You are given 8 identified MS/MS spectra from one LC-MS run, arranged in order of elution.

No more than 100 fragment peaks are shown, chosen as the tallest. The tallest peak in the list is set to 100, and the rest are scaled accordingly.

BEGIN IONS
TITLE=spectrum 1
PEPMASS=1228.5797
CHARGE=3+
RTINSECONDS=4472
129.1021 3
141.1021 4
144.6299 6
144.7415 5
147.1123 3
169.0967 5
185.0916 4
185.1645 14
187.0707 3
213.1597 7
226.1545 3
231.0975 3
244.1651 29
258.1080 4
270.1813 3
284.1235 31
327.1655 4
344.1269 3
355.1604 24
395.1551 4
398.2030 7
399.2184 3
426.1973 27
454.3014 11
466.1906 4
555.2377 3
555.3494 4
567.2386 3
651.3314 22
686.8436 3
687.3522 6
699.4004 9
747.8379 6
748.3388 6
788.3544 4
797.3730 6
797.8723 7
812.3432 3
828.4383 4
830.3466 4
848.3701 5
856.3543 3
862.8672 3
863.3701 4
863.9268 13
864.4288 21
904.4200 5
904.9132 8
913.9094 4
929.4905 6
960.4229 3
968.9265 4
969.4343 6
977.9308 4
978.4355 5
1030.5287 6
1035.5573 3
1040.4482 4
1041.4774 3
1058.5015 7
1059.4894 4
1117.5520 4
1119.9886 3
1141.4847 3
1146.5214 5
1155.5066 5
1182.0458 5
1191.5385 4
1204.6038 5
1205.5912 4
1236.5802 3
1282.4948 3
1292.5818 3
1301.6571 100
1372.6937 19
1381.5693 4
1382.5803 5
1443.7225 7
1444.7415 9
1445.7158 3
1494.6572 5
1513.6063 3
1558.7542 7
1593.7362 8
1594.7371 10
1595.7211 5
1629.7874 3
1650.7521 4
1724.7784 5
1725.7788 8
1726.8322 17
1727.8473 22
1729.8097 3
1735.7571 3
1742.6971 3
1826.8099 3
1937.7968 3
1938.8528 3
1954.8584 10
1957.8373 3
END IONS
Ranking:
#1 LVGENEEQTVHEEVMTEPADAAPSSTTEGSTPIPK picked at isotope +3, 99%
Fragment matches:
129.1021	y_1-H2O
141.1021	internal-PA-CO
147.1123	y_1
169.0967	internal-PA
185.0916	internal-PS
185.1645	a_2
187.0707	internal-GE
213.1597	b_2
226.1545	y_2-H2O
231.0975	internal-TE
244.1651	y_2
258.1080	internal-EQ
270.1813	b_3
284.1235	internal-PAD
327.1655	internal-AAPS
355.1604	internal-PADA
399.2184	b_4
426.1973	internal-PADAA
454.3014	y_4
555.3494	y_5
651.3314	y_13(2+)
686.8436	y_14(2+)
699.4004	y_7
747.8379	b_13(2+)
748.3388	b_13(2+)+i
788.3544	b_14-H2O(2+)
797.3730	b_14(2+)
797.8723	b_14(2+)+i
828.4383	y_8
863.9268	y_18(2+)
864.4288	y_18(2+)+i
904.4200	b_16-H2O(2+)
904.9132	b_16-NH3(2+)
929.4905	y_9
968.9265	b_17-H2O(2+)
969.4343	b_17-NH3(2+)
977.9308	b_17(2+)
978.4355	b_17(2+)+i
1030.5287	y_10
1204.6038	y_12
1236.5802	b_11
1301.6571	y_13
1372.6937	y_14
1443.7225	y_15
1494.6572	b_13
1558.7542	y_16
1593.7362	b_14
1594.7371	b_14+i
1629.7874	y_17
1724.7784	b_15
1725.7788	y_33-H2O(2+)
1726.8322	y_18
1727.8473	y_18+i
1954.8584	b_17

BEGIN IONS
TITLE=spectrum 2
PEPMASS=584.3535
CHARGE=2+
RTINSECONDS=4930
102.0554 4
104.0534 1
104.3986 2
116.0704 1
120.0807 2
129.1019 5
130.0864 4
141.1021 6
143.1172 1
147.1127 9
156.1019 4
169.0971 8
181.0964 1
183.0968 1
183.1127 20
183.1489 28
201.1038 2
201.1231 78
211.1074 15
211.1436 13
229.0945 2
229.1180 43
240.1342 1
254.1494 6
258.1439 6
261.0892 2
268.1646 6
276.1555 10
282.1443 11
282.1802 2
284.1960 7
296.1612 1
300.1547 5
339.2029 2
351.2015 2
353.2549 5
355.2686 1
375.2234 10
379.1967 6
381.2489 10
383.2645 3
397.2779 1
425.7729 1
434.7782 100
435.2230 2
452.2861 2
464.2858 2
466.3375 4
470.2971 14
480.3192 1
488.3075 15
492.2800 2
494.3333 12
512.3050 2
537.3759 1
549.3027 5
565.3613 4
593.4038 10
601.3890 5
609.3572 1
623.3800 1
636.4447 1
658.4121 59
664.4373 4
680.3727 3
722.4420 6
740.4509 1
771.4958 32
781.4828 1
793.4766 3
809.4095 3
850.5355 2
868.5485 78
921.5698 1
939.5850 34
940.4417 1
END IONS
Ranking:
#1 EVAPLGLLVEK, 99%
Fragment matches:
102.0554	a_1
129.1019	y_1-H2O
130.0864	y_1-NH3
141.1021	internal-AP-CO
147.1127	y_1
169.0971	internal-AP
183.1489	internal-PL-CO
201.1231	a_2
211.1074	b_2-H2O
211.1436	internal-PL
229.1180	b_2
258.1439	y_2-H2O
268.1646	internal-VAP
276.1555	y_2
282.1443	b_3-H2O
282.1802	internal-APL
284.1960	internal-LGL
300.1547	b_3
339.2029	internal-APLG
375.2234	y_3
379.1967	b_4-H2O
381.2489	internal-VAPL
383.2645	internal-GLLV
397.2779	internal-LGLL
425.7729	y_8-H2O(2+)
434.7782	y_8(2+)
470.2971	y_9(2+)
488.3075	y_4
492.2800	b_5-H2O
494.3333	internal-PLGLL
549.3027	b_6-H2O
593.4038	internal-PLGLLV
601.3890	y_5
658.4121	y_6
771.4958	y_7
793.4766	b_8
850.5355	y_8-H2O
868.5485	y_8
921.5698	y_9-H2O
939.5850	y_9

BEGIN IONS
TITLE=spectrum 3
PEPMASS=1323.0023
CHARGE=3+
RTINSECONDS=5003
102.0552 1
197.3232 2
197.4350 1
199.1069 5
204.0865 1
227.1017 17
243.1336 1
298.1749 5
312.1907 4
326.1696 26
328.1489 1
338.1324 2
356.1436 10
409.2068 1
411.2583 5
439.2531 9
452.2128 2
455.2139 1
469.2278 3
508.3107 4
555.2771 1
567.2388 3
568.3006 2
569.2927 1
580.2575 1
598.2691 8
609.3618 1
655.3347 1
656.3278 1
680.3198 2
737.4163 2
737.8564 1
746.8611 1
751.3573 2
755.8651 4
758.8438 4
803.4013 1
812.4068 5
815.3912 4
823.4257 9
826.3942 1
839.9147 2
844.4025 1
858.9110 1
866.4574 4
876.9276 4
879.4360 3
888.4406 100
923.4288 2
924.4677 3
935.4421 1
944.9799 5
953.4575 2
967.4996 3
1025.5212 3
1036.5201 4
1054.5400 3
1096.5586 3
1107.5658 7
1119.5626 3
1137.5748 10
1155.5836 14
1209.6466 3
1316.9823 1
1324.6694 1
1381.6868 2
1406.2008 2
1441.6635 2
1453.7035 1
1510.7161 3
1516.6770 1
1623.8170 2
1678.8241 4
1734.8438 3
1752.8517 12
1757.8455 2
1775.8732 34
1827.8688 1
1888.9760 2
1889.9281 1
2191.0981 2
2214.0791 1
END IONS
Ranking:
#1 TPLPVTQETSTPEELEPEVIPPQEDIATTPAHEEIK picked at isotope +1, 95%
Fragment matches:
102.0552	immonium E
199.1069	b_2
227.1017	internal-PE
243.1336	internal-EL
298.1749	internal-PVT
312.1907	b_3
326.1696	internal-PEV
328.1489	internal-TPE
338.1324	internal-PEE-H2O
356.1436	internal-PEE
411.2583	internal-LPVT
439.2531	internal-PEVI
452.2128	internal-PPQE
455.2139	internal-EPEV
469.2278	internal-PEEL
508.3107	b_5
555.2771	internal-PVTQE
567.2388	internal-PPQED
598.2691	internal-PEELE
609.3618	b_6
655.3347	y_5
680.3198	internal-PPQEDI
737.4163	b_7
823.4257	y_7
839.9147	y_15(2+)
866.4574	b_8
879.4360	y_16-H2O(2+)
888.4406	y_16(2+)
924.4677	y_8
944.9799	y_17(2+)
967.4996	b_9
1025.5212	y_9
1036.5201	b_10-H2O
1054.5400	b_10
1096.5586	y_10
1107.5658	y_20(2+)
1137.5748	b_11-H2O
1155.5836	b_11
1209.6466	y_11
1316.9823	prec-NH3(3+)
1324.6694	y_12
1381.6868	b_13
1406.2008	y_25(2+)
1453.7035	y_13
1510.7161	b_14
1623.8170	b_15
1678.8241	y_15
1734.8438	b_16-H2O
1752.8517	b_16
1757.8455	y_16-H2O
1775.8732	y_16
1827.8688	y_33(2+)
1888.9760	y_17
2191.0981	b_20

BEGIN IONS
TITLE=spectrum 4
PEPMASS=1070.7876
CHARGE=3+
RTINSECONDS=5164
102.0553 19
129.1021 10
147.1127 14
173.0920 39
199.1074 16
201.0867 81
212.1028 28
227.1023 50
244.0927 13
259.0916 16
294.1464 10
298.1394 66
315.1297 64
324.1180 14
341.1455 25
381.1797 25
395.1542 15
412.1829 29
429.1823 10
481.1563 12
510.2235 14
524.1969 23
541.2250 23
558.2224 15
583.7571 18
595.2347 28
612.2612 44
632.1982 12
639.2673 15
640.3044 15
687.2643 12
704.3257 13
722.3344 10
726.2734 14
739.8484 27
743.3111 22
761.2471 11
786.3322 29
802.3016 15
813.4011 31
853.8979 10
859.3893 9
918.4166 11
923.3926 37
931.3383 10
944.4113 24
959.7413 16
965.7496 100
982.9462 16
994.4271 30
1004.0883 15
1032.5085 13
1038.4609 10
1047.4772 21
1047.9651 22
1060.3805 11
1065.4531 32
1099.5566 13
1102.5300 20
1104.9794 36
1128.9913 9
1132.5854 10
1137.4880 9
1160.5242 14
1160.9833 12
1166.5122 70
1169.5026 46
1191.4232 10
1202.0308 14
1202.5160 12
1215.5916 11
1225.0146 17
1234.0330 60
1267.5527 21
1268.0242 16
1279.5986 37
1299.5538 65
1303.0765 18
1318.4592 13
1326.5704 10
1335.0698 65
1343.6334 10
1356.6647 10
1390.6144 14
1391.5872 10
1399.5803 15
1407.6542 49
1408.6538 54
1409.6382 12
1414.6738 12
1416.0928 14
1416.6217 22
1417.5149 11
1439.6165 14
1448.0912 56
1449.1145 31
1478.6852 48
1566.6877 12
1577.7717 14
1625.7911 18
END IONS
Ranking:
#1 AENPEAMEEDEEEEVAQITAAHFEESM(ox)K picked at isotope +1, 99%
Fragment matches:
102.0553	immonium E
129.1021	y_1-H2O
147.1127	y_1
173.0920	a_2
199.1074	internal-PE-CO
201.0867	b_2
212.1028	internal-NP
227.1023	internal-PE
244.0927	internal-EN
259.0916	internal-EE
294.1464	y_2
298.1394	internal-PEA
315.1297	b_3
341.1455	internal-ENP
381.1797	y_3
395.1542	b_4-NH3
412.1829	b_4
429.1823	internal-PEAM
510.2235	y_4
524.1969	b_5-NH3
541.2250	b_5
558.2224	internal-PEAME
583.7571	y_10(2+)
595.2347	b_6-NH3
612.2612	b_6
639.2673	y_5
640.3044	y_11(2+)
687.2643	internal-PEAMEE
704.3257	y_12(2+)
722.3344	y_6-CH4SO
726.2734	b_7-NH3
739.8484	y_13(2+)
743.3111	b_7
786.3322	y_6
853.8979	y_15(2+)
859.3893	y_7-CH4SO
918.4166	y_16(2+)
923.3926	y_7
982.9462	y_17(2+)
994.4271	y_8
1038.4609	y_18-H2O(2+)
1047.4772	y_18(2+)
1065.4531	y_9
1104.9794	y_19(2+)
1160.9833	y_20-NH3(2+)
1166.5122	y_10
1169.5026	y_20(2+)
1202.0308	y_21-CH4SO(2+)
1215.5916	y_11-CH4SO
1225.0146	y_21-H2O(2+)
1234.0330	y_21(2+)
1267.5527	y_22-CH4SO(2+)
1279.5986	y_11
1299.5538	y_22(2+)
1326.5704	y_23-NH3(2+)
1335.0698	y_23(2+)
1390.6144	y_12-NH3
1399.5803	y_24(2+)
1407.6542	y_12
1408.6538	y_12+i
1439.6165	y_25-NH3(2+)
1448.0912	y_25(2+)
1478.6852	y_13
1577.7717	y_14

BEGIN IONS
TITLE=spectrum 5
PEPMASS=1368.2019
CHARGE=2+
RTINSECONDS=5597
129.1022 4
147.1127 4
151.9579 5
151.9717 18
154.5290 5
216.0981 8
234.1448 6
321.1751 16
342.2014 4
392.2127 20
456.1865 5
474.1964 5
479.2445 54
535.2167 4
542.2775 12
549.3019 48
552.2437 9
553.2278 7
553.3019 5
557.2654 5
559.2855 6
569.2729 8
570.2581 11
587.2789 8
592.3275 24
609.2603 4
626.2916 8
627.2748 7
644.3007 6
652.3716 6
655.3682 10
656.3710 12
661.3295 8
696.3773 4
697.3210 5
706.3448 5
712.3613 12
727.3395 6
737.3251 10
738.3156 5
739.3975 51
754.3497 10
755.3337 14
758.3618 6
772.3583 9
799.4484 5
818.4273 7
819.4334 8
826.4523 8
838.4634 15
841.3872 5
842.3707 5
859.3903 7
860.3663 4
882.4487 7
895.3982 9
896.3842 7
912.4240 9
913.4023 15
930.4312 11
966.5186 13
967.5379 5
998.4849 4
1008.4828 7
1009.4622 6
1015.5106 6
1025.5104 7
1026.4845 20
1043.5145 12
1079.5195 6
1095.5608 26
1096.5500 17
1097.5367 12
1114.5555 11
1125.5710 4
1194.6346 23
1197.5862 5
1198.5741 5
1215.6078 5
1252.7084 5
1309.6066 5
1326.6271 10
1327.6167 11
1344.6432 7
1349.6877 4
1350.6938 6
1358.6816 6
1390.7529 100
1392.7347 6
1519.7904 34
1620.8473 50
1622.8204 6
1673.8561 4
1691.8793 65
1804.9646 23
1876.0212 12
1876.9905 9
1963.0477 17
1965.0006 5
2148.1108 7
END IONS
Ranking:
#1 TNNSGLGQSALATEPVVEQVFLSASSK picked at isotope +1, 99%
Fragment matches:
129.1022	y_1-H2O
147.1127	y_1
216.0981	b_2
234.1448	y_2
321.1751	y_3
392.2127	y_4
456.1865	b_5-H2O
474.1964	b_5
479.2445	y_5
553.3019	internal-PVVEQ
559.2855	a_6
569.2729	b_6-H2O
570.2581	b_6-NH3
587.2789	b_6
592.3275	y_6
626.2916	b_7-H2O
627.2748	b_7-NH3
644.3007	b_7
739.3975	y_7
754.3497	b_8-H2O
755.3337	b_8-NH3
772.3583	b_8
838.4634	y_8
841.3872	b_9-H2O
842.3707	b_9-NH3
859.3903	b_9
912.4240	b_10-H2O
913.4023	b_10-NH3
930.4312	b_10
966.5186	y_9
1015.5106	a_11
1025.5104	b_11-H2O
1026.4845	b_11-NH3
1043.5145	b_11
1095.5608	y_10
1096.5500	b_12-H2O
1097.5367	b_12-NH3
1114.5555	b_12
1194.6346	y_11
1197.5862	b_13-H2O
1198.5741	b_13-NH3
1215.6078	b_13
1326.6271	b_14-H2O
1327.6167	b_14-NH3
1344.6432	b_14
1358.6816	prec-H2O(2+)
1390.7529	y_13
1519.7904	y_14
1620.8473	y_15
1622.8204	b_17-NH3
1673.8561	y_16-H2O
1691.8793	y_16
1804.9646	y_17
1876.0212	y_18
1963.0477	y_19
2148.1108	y_21

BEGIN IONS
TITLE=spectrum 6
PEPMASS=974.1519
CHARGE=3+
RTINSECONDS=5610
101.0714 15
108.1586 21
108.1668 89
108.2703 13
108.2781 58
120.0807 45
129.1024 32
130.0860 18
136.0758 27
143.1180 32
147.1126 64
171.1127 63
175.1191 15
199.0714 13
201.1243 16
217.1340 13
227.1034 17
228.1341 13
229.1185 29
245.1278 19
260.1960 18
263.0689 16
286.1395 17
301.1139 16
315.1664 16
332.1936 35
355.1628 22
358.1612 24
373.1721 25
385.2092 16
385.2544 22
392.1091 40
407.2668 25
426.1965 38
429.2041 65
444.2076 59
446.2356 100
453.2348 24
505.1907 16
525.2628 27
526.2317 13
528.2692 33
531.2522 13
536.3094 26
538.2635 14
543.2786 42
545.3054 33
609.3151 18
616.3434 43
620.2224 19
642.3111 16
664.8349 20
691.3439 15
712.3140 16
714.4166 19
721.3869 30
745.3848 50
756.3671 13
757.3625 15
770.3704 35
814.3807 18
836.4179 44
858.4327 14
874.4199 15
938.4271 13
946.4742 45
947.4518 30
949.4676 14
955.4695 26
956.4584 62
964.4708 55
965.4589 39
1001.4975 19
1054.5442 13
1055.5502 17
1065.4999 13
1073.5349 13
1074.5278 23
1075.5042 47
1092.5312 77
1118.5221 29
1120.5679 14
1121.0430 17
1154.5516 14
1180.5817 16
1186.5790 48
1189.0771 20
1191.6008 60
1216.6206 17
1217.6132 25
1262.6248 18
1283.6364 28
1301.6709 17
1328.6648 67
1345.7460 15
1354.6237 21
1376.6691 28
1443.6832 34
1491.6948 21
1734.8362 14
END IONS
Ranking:
#1 VAVDSAPFANTLELDNAVQQDGQEFLK picked at isotope +1, 99%
Fragment matches:
101.0714	immonium Q
120.0807	immonium F
129.1024	y_1-H2O
130.0860	y_1-NH3
143.1180	a_2
147.1126	y_1
171.1127	b_2
260.1960	y_2
286.1395	internal-AVD
301.1139	internal-DNA
358.1612	internal-ELD
373.1721	internal-AVDS
385.2092	b_4
407.2668	y_3
525.2628	b_6-H2O
531.2522	internal-PFANT
536.3094	y_4
538.2635	y_9-NH3(2+)
543.2786	b_6
721.3869	y_6
836.4179	y_7
858.4327	b_9
946.4742	y_8-H2O
947.4518	y_8-NH3
955.4695	b_10-NH3
964.4708	y_8
1073.5349	b_11
1074.5278	y_9-H2O
1075.5042	y_9-NH3
1092.5312	y_9
1180.5817	y_21-NH3(2+)
1189.0771	y_21(2+)
1191.6008	y_10
1262.6248	y_11
1376.6691	y_12
1491.6948	y_13

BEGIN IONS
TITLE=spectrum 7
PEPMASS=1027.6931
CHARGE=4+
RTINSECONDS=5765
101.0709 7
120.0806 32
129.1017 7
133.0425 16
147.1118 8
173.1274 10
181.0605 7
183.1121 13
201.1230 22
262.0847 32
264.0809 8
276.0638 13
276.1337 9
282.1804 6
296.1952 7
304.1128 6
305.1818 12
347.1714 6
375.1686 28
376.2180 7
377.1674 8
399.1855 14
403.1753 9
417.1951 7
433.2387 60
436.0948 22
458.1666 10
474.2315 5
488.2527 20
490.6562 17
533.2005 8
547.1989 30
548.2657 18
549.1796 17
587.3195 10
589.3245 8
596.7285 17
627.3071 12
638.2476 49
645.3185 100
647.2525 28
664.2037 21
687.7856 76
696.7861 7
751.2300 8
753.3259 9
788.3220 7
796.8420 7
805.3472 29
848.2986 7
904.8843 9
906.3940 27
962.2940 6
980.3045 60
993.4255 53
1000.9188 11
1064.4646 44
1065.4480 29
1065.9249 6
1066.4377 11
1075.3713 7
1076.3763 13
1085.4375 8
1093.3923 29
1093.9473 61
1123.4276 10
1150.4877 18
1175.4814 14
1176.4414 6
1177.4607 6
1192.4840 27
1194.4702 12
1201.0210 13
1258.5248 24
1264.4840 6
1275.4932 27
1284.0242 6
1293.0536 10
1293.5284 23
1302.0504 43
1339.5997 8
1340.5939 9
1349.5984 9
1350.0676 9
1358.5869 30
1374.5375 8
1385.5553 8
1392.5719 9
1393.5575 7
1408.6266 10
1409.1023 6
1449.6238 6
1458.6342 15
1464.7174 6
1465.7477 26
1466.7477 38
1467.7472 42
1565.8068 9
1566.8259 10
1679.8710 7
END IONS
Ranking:
#1 C(cam)DC(cam)LDSNDIVTVLSDTIGEC(cam)EDKEFQASTC(cam)PN(deam)GASAK, 99%
Fragment matches:
101.0709	immonium Q
120.0806	immonium F
129.1017	y_1-H2O
133.0425	a_1
147.1118	y_1
201.1230	y_2-NH3
262.0847	internal-TC(cam)
276.0638	b_2
276.1337	internal-FQ
304.1128	internal-SDT
305.1818	y_3
347.1714	internal-FQA
376.2180	y_4
403.1753	y_8(2+)
417.1951	internal-LSDT
433.2387	y_5
436.0948	b_3
533.2005	internal-C(cam)EDK
548.2657	y_6
549.1796	b_4
627.3071	y_7-H2O
645.3185	y_7
664.2037	b_5
751.2300	b_6
788.3220	y_8-NH3
805.3472	y_8
906.3940	y_9
962.2940	b_8-H2O
980.3045	b_8
993.4255	y_10
1000.9188	y_18(2+)
1064.4646	y_11
1065.4480	y_19(2+)
1075.3713	b_9-H2O
1076.3763	b_9-NH3
1085.4375	y_20-NH3(2+)
1093.3923	b_9
1093.9473	y_20(2+)
1150.4877	y_21(2+)
1175.4814	y_12-NH3
1201.0210	y_22(2+)
1258.5248	y_23(2+)
1275.4932	b_11-H2O
1293.0536	y_24-H2O(2+)
1302.0504	y_24(2+)
1339.5997	y_13
1340.5939	y_13+i
1349.5984	y_25-H2O(2+)
1350.0676	y_25-NH3(2+)
1358.5869	y_25(2+)
1392.5719	b_12
1449.6238	b_25-H2O(2+)

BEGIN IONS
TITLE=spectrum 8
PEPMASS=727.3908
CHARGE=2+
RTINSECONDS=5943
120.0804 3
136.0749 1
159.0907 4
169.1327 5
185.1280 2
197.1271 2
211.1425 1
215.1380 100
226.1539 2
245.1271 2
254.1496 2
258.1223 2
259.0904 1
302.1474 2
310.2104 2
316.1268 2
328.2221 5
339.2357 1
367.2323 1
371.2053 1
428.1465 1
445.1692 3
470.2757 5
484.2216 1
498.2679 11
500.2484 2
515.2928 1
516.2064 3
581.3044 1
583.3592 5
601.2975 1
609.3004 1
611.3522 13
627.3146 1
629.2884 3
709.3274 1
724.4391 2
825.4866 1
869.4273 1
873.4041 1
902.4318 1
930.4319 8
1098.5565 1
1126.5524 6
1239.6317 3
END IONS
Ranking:
#1 IAWEEPFGPVLPV, 99%
Fragment matches:
120.0804	immonium F
159.0907	immonium W
185.1280	b_2
197.1271	y_2-H2O
211.1425	internal-LP
215.1380	y_2
245.1271	internal-PF
254.1496	internal-GPV
258.1223	internal-AW
259.0904	internal-EE
302.1474	internal-PFG
310.2104	y_3-H2O
316.1268	internal-WE
328.2221	y_3
367.2323	internal-GPVL
371.2053	b_3
445.1692	internal-WEE
498.2679	internal-PFGPV
500.2484	b_4
516.2064	internal-AWEE
601.2975	a_5
611.3522	internal-PFGPVL
629.2884	b_5
825.4866	y_8
873.4041	b_7
902.4318	a_8
930.4319	b_8
1098.5565	a_10
1126.5524	b_10
1239.6317	b_11

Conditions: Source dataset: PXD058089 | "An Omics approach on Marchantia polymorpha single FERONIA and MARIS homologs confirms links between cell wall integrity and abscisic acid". Source organism: Marchantia polymorpha. The sample: run type: fraction series; material: thallus with rhizoids; pooled conditions: Tak-1, Tak-2, Mpfer-1, Mpmri-1; extract: strong cation exchange fractionation; fraction: SCX fraction 5. Proteolysis: trypsin. Instrument: Q Exactive Plus (fragmentation by HCD).